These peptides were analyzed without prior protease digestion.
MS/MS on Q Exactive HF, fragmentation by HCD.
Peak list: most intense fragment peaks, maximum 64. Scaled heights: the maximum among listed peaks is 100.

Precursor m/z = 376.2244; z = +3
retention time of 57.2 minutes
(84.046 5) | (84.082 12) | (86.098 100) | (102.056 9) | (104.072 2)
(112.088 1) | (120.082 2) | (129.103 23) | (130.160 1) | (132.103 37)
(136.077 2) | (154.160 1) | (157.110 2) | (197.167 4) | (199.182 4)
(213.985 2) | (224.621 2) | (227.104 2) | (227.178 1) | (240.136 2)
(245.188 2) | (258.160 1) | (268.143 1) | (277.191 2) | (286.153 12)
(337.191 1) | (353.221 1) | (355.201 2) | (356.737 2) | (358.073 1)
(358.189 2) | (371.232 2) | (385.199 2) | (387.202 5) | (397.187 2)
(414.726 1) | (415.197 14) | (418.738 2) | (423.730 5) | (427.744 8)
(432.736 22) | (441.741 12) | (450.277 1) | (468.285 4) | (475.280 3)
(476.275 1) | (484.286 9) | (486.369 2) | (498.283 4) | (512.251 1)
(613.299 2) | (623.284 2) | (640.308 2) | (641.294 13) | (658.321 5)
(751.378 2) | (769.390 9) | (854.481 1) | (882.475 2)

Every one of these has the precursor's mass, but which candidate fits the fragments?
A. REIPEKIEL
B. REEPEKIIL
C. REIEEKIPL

Pick B, REEPEKIIL.

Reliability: 99%
Fragment assignments:
mz,ion
132.103,y1
245.188,y2
486.369,y4
356.737,y6++
286.153,b2
415.197,b3
512.251,b4
641.294,b5
769.390,b6
385.199,b6++
882.475,b7
441.741,b7++
498.283,b8++
227.178,y2-H2O
268.143,b2-H2O
397.187,b3-H2O
623.284,b5-H2O
751.378,b6-H2O
432.736,b7-H2O++
258.160,a2
387.202,a3
613.299,a5
854.481,a7
227.104,int. EP
337.191,int. PEK-H2O
353.221,int. EKI-H2O
355.201,int. PEK
371.232,int. EKI
468.285,int. PEKI
84.046,imm. E-H2O
84.082,imm. K-NH3
86.098,imm. L/I
102.056,imm. E
112.088,imm. R-NH3